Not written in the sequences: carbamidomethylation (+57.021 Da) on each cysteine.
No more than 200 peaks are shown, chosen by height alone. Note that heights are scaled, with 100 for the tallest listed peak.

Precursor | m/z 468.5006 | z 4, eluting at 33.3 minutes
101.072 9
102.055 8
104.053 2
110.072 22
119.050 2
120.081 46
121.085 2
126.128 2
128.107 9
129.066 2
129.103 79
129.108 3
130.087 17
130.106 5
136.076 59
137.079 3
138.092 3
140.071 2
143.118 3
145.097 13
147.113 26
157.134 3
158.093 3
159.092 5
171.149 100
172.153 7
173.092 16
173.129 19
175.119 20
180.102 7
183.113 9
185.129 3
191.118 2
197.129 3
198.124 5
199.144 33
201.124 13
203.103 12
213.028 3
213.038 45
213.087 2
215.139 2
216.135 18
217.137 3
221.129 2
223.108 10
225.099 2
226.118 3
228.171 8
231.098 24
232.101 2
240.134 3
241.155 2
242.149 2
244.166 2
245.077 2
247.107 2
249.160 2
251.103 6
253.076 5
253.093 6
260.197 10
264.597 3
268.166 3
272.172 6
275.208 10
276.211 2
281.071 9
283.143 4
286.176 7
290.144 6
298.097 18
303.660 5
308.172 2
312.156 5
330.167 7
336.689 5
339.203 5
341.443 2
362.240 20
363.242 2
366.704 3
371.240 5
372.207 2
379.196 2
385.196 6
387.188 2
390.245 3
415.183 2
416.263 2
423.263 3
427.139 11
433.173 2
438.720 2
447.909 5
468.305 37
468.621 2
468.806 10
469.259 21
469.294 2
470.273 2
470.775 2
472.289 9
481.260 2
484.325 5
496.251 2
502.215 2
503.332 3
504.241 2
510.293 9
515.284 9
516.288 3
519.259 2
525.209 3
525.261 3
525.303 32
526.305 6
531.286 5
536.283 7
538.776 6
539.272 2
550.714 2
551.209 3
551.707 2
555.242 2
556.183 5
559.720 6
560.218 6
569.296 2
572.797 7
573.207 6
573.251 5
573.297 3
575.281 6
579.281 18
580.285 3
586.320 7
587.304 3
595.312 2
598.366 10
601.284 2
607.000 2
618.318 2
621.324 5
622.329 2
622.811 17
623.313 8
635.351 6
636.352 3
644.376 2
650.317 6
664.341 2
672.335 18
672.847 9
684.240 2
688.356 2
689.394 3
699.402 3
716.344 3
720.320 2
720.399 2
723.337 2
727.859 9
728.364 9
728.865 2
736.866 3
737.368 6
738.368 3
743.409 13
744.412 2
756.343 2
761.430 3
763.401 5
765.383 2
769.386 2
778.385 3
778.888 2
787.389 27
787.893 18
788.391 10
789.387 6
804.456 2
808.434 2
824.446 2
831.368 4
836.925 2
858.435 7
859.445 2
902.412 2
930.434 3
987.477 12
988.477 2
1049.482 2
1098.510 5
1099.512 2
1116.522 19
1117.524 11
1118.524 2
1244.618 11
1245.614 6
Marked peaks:
147.113 y1
275.208 y2
362.240 y3
525.303 y4
336.689 y5++
743.409 y6
372.207 y6++
858.435 y7
987.477 y8
1116.522 y9
1244.618 y10
622.811 y10++
736.866 y12++
787.389 y13++
525.261 y13+++
836.925 y14++
199.144 b2
129.103 y1-H2O
130.087 y1-NH3
1098.510 y9-H2O
727.859 y12-H2O++
778.385 y13-H2O++
510.293 b5-H2O
171.149 a2
173.129 int VT-CO
183.113 int VT-H2O
198.124 int SK-H2O
201.124 int VT
203.103 int TE-CO
213.087 int TE-H2O
216.135 int SK
223.108 int YS-CO
228.171 int VK
231.098 int TE
245.077 int ED
251.103 int YS
312.156 int VTE-H2O
330.167 int VTE
379.196 int YSK
387.188 int KEE
502.215 int KEED
102.055 Imm-E
120.081 Imm-F
136.076 Imm-Y
121.085 Imm-F isotope
130.106 y1-H2O isotope
137.079 Imm-Y isotope
172.153 a2 isotope
217.137 int SK isotope
232.101 int TE isotope
276.211 y2 isotope
363.242 y3 isotope
526.305 y4 isotope
623.313 y10++ isotope
728.364 y12-H2O++ isotope
728.865 y12-H2O++ 2nd isotope
744.412 y6 isotope
778.888 y13-H2O++ isotope
787.893 y13++ isotope
788.391 y13++ 2nd isotope
859.445 y7 isotope
988.477 y8 isotope
1099.512 y9-H2O isotope
1117.524 y9 isotope
1118.524 y9 2nd isotope
1245.614 y10 isotope
Assignment: VVVTEVKEEDAFYSKK
Confidence: high, 99%
Mods: none | Elemental formula: C85H135N19O28 | Explained intensity: 55% | Protein: Nuclear pore complex protein Nup50 (NUP50, Q9UKX7) | Order not shown by the fragments: E5-V6

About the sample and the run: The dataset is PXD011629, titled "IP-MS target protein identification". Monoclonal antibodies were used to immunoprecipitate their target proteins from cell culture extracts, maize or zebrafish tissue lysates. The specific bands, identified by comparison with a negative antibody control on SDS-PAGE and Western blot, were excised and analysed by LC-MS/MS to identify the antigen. Sample conditions: material: SDS-PAGE gel band of immunoprecipitate; treatment: immunoprecipitation with monoclonal antibody; extract: antibody pull-down, in-gel digest. Proteolysis was carried out with trypsin. Acquired with HCD fragmentation.